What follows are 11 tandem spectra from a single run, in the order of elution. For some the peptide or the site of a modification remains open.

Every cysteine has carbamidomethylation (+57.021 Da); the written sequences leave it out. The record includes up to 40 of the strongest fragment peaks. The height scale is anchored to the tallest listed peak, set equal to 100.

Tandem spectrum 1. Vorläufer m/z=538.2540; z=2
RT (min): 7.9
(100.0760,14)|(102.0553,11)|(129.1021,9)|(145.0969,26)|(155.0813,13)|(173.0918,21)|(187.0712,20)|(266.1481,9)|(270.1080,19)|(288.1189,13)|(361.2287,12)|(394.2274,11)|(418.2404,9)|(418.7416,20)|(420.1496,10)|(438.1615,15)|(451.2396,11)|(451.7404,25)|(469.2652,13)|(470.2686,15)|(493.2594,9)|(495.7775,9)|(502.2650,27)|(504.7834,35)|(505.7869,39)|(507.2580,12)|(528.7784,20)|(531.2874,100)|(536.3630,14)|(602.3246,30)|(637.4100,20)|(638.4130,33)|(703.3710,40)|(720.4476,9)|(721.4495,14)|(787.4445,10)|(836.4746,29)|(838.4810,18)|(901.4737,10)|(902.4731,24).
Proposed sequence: EGGQ[Deamidated]TAPASTR (moderate)
Ions assigned:
a1: 102.0553
b2: 187.0712
y5 2+: 266.1481
internal GQ[Deamidated]T-H2O: 270.1080
internal GQ[Deamidated]T: 288.1189
y5: 531.2874
y6: 602.3246
y7: 703.3710

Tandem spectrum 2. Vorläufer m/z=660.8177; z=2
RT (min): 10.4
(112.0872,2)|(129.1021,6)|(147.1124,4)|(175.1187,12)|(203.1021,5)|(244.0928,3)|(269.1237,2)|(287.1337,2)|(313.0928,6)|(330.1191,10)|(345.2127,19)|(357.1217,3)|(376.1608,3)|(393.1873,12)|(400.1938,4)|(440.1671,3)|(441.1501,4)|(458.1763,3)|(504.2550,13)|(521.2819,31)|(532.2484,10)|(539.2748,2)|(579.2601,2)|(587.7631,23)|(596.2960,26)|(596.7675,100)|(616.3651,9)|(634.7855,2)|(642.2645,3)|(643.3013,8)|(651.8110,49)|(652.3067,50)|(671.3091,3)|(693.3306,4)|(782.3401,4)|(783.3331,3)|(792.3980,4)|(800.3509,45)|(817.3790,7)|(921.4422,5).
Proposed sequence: ENREVGDW[Dioxidation]RK (strong)
Mods: dioxidation on W8
Precursor mass error: -0.7 ppm
Cleavages seen: 7 of 9
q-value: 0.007
Ions assigned:
imm R-NH3: 112.0872
y1-H2O: 129.1021
y1: 147.1124
b2: 244.0928
b3: 400.1938
y3-NH3: 504.2550
y3: 521.2819
y8 2+: 539.2748
b9 2+: 587.7631
y9 2+: 596.2960
precursor-H2O 2+: 651.8110
precursor-NH3 2+: 652.3067
y5: 693.3306
b7-H2O: 782.3401
b7-NH3: 783.3331
y6: 792.3980
b7: 800.3509
y7: 921.4422

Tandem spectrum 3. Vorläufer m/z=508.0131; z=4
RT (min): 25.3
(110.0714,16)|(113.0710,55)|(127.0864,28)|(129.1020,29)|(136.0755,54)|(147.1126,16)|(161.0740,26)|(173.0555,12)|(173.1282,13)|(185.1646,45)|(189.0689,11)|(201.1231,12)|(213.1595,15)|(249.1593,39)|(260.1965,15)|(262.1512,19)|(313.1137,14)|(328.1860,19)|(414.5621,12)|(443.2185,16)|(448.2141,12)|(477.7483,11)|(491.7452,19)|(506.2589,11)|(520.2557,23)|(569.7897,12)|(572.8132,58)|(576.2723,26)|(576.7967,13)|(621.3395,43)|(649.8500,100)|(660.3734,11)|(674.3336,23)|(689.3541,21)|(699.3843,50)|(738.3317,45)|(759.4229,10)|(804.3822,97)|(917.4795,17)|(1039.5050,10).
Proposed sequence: GMDGASIVGPP[Oxidation]GPRGPP[Oxidation]GHIK (very weak)
Ions assigned:
imm H: 110.0714
y1-H2O: 129.1020
y1: 147.1126
a2: 161.0740
b2: 189.0689
y2: 260.1965
y12 3+: 414.5621
y11 2+: 572.8132
y12 2+: 621.3395
y13 2+: 649.8500
y14 2+: 699.3843

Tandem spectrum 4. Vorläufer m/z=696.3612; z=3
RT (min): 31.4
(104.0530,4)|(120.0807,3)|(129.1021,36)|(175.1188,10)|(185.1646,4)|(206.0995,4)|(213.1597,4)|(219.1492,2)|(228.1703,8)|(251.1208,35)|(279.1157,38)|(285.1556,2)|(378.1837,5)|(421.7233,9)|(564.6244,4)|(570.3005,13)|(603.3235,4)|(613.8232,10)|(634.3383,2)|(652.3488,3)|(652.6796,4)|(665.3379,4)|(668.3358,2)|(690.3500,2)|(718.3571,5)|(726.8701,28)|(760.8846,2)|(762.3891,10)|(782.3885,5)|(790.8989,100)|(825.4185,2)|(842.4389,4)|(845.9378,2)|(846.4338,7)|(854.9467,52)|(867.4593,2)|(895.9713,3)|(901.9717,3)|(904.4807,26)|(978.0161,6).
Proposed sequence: MFVKGAPEGVIDRCTHIR with an M+1 precursor (very strong)
Mods: only the fixed ones
Cleavages seen: 9 of 17
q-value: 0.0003
Ions assigned:
imm M: 104.0530
imm F: 120.0807
y1: 175.1188
internal VI-CO: 185.1646
internal VI: 213.1597
internal VK: 228.1703
a2: 251.1208
b2: 279.1157
b3: 378.1837
y6 2+: 421.7233
y15 3+: 570.3005
y16 3+: 603.3235
y10 2+: 613.8232
b6: 634.3383
y17 3+: 652.3488
y17 3+ iso1: 652.6796
precursor-NH3 3+: 690.3500
y12-NH3 2+: 718.3571
y12 2+: 726.8701
y13 2+: 762.3891
y14-NH3 2+: 782.3885
y14 2+: 790.8989
y6-NH3: 825.4185
y6: 842.4389
y15-H2O 2+: 845.9378
y15-NH3 2+: 846.4338
y15 2+: 854.9467
y16-NH3 2+: 895.9713
y16 2+: 904.4807
y17 2+: 978.0161

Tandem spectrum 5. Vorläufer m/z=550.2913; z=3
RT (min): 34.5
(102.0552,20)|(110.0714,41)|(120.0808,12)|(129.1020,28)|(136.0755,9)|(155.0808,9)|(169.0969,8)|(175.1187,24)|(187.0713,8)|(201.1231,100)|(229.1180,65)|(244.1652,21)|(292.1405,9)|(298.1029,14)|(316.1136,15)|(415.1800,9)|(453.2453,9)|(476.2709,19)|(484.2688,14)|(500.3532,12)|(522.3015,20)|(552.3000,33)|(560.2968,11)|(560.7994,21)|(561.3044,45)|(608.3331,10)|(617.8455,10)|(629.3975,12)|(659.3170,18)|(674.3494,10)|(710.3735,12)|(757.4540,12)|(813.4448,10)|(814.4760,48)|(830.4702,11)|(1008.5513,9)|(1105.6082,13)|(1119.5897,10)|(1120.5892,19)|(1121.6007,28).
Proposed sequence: VEADIP[Oxidation]GHGQEVLIR (moderate)
Ions assigned:
imm E: 102.0552
imm H: 110.0714
y1: 175.1187
internal AD: 187.0713
a2: 201.1231
b2: 229.1180
internal EAD-H2O: 298.1029
internal EAD: 316.1136
b4: 415.1800
y8 2+: 476.2709
y4: 500.3532
y10-H2O 2+: 552.3000
y10 2+: 561.3044
y11 2+: 617.8455
y5: 629.3975
y6: 757.4540
y7: 814.4760
y9: 1008.5513
y10: 1121.6007

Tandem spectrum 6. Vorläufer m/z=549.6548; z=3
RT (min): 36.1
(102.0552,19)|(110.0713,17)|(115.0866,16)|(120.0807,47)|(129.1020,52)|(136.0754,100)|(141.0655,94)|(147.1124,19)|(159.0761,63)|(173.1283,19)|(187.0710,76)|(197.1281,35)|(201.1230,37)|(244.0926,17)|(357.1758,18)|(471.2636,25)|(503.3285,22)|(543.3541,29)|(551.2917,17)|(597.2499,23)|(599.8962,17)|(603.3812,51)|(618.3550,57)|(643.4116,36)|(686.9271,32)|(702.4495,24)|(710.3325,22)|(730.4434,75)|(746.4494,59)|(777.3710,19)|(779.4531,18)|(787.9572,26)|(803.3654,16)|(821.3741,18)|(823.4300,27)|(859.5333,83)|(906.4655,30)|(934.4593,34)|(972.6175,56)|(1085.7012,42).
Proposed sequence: ADSSSILIIKDVTRK with an M+1 precursor (very strong)
Mods: none
Cleavages seen: 12 of 14
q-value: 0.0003
Ions assigned:
y1-H2O: 129.1020
y1: 147.1124
a2: 159.0761
internal SI-CO: 173.1283
b2: 187.0710
internal SI: 201.1230
y4: 503.3285
y9 2+: 543.3541
y10 2+: 599.8962
y5: 618.3550
y11 2+: 643.4116
y12 2+: 686.9271
y13 2+: 730.4434
y6: 746.4494
y14 2+: 787.9572
y7: 859.5333
y8: 972.6175
y9: 1085.7012

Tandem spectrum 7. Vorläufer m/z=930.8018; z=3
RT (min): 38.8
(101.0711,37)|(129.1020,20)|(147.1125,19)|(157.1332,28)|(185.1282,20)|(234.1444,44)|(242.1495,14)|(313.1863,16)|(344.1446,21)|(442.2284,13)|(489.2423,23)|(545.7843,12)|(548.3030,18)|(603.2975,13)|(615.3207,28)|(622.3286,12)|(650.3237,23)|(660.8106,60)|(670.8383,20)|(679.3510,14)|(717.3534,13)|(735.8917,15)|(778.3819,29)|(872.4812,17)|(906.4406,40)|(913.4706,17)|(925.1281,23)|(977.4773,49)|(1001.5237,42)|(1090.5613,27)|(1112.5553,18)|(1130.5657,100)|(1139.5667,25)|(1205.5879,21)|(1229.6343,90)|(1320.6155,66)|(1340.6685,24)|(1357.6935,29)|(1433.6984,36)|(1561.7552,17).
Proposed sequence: ALQEAHQQALDDLQVEED[Dehydrated]KVNSLSK (moderate)
Ions assigned:
imm Q: 101.0711
y1-H2O: 129.1020
y1: 147.1125
a2: 157.1332
b2: 185.1282
y2: 234.1444
internal LQ: 242.1495
b3: 313.1863
internal LDD: 344.1446
b4: 442.2284
b9 2+: 489.2423
b10 2+: 545.7843
y5: 548.3030
b11 2+: 603.2975
y11 2+: 615.3207
a6: 622.3286
b6: 650.3237
b12 2+: 660.8106
y12-NH3 2+: 670.8383
y12 2+: 679.3510
b13 2+: 717.3534
y13 2+: 735.8917
b7: 778.3819
y8: 872.4812
b8: 906.4406
precursor-NH3 3+: 925.1281
b9: 977.4773
y9: 1001.5237
b10: 1090.5613
y10-H2O: 1112.5553
y10: 1130.5657
y20 2+: 1139.5667
b11: 1205.5879
y11: 1229.6343
b12: 1320.6155
y12-NH3: 1340.6685
y12: 1357.6935
b13: 1433.6984
b14: 1561.7552

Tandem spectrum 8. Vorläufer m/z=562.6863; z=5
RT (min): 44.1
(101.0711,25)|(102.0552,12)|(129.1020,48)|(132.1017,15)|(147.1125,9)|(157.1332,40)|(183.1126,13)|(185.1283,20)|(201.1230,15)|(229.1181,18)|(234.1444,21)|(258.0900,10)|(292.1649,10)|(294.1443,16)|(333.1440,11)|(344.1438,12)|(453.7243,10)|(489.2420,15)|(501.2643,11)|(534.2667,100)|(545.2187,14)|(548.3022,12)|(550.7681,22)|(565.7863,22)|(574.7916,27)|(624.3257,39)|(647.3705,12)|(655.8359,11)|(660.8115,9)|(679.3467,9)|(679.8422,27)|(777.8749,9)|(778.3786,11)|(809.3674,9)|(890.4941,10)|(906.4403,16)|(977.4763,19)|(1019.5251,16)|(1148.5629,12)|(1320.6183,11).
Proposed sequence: ALQEAHQQALDDLQVEEDKVNSLSK with an M+1 precursor (very strong)
Mods: none
Cleavages seen: 13 of 24
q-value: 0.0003
Ions assigned:
imm Q: 101.0711
imm E: 102.0552
y1-H2O: 129.1020
y1: 147.1125
a2: 157.1332
internal SL-H2O: 183.1126
b2: 185.1283
internal SL: 201.1230
internal LD: 229.1181
y2: 234.1444
internal LDD: 344.1438
b8 2+: 453.7243
b9 2+: 489.2420
y9-H2O 2+: 501.2643
y5: 548.3022
y10-H2O 2+: 565.7863
y10 2+: 574.7916
y11 2+: 624.3257
y6: 647.3705
b12 2+: 660.8115
y12-H2O 2+: 679.3467
y12-NH3 2+: 679.8422
b7: 778.3786
y8: 890.4941
b8: 906.4403
b9: 977.4763
y9: 1019.5251
b12: 1320.6183

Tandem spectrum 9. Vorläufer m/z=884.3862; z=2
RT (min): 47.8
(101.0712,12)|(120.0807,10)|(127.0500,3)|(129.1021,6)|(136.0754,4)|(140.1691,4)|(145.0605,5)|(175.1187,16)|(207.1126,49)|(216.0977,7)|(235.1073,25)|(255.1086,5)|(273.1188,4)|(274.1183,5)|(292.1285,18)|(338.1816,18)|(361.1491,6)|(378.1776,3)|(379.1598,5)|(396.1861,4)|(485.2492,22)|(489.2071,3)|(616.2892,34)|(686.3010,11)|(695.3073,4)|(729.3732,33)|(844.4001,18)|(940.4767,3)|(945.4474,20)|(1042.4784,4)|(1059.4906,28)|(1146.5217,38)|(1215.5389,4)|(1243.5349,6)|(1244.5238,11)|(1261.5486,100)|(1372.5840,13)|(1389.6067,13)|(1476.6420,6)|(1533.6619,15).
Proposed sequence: SFGSQN[Deamidated]SNTDIMFYR (very strong)
Mods: deamidation on N6
Precursor mass error: +0.5 ppm
Cleavages seen: 13 of 14
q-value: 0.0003
Ions assigned:
imm Q: 101.0712
imm F: 120.0807
internal GS-H2O: 127.0500
imm Y: 136.0754
internal GS: 145.0605
y1: 175.1187
a2: 207.1126
internal SQ: 216.0977
b2: 235.1073
internal GSQ-H2O: 255.1086
internal GSQ: 273.1188
b3-H2O: 274.1183
b3: 292.1285
y2: 338.1816
b4-H2O: 361.1491
b4: 379.1598
y3: 485.2492
b5-H2O: 489.2071
y4: 616.2892
y11-H2O 2+: 686.3010
y11 2+: 695.3073
y5: 729.3732
y6: 844.4001
y7: 945.4474
y8: 1059.4906
y9: 1146.5217
y10-H2O: 1243.5349
y10-NH3: 1244.5238
y10: 1261.5486
y11-NH3: 1372.5840
y11: 1389.6067
y12: 1476.6420
y13: 1533.6619

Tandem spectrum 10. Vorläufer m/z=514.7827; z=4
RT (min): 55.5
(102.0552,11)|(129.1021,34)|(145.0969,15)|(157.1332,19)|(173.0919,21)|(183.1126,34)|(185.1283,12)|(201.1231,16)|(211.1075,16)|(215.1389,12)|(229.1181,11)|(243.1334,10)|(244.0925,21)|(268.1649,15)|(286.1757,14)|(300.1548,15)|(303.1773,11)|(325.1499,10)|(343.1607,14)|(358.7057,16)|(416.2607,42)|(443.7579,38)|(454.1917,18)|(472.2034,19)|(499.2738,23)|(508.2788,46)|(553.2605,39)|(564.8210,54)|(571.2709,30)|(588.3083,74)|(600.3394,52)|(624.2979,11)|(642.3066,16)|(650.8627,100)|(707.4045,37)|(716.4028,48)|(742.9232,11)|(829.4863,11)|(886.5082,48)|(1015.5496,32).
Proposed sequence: EVENVAITALEGLKGDLAGR with an M+1 precursor (very strong)
Mods: none
Cleavages seen: 14 of 19
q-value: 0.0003
Ions assigned:
a1: 102.0552
internal TA-CO: 145.0969
internal AI-CO: 157.1332
internal TA: 173.0919
internal AI: 185.1283
a2: 201.1231
b2-H2O: 211.1075
internal IT: 215.1389
b2: 229.1181
internal LE: 243.1334
internal EN: 244.0925
internal AIT-H2O: 268.1649
internal AIT: 286.1757
internal LEG: 300.1548
y3: 303.1773
internal VEN-H2O: 325.1499
internal VEN: 343.1607
y7 2+: 358.7057
y4: 416.2607
y9 2+: 443.7579
b4-H2O: 454.1917
b4: 472.2034
y10-H2O 2+: 499.2738
y10 2+: 508.2788
b5-H2O: 553.2605
y11 2+: 564.8210
b5: 571.2709
y6: 588.3083
y12 2+: 600.3394
b6-H2O: 624.2979
b6: 642.3066
y13 2+: 650.8627
y14 2+: 707.4045
y7: 716.4028
y15 2+: 742.9232
y8: 829.4863
y9: 886.5082
y10: 1015.5496

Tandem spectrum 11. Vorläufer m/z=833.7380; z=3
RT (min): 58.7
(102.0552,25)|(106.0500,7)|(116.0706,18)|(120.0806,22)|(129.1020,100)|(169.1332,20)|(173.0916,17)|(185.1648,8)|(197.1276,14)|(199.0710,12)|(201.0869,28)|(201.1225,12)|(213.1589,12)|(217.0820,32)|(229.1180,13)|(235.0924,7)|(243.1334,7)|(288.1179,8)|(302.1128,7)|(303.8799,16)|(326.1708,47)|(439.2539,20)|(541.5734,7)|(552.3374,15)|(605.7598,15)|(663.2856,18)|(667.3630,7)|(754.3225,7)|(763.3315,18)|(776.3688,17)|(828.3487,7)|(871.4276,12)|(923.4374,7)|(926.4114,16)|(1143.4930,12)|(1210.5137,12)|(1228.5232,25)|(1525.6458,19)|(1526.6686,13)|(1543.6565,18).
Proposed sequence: S[Formyl]WVPHTFESELSDPVELLVAES (very weak)
Ions assigned:
imm E: 102.0552
y1: 106.0500
imm F: 120.0806
y2-H2O: 217.0820
y2: 235.0924
y3-H2O: 288.1179
b2: 302.1128
internal PVE: 326.1708
internal PVEL: 439.2539
internal PVELL: 552.3374
b10-H2O 2+: 605.7598
b13-H2O 2+: 763.3315
b10-H2O: 1210.5137
b10: 1228.5232
b13-H2O: 1525.6458
b13: 1543.6565

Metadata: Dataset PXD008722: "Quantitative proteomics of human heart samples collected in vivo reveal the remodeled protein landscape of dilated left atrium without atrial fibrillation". The sample analysed here came from Homo sapiens. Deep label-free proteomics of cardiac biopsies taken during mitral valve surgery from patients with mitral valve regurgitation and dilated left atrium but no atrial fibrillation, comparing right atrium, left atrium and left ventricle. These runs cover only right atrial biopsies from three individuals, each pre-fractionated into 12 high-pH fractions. Protease used: trypsin. Spectra were acquired by HCD fragmentation; the instrument was Q Exactive.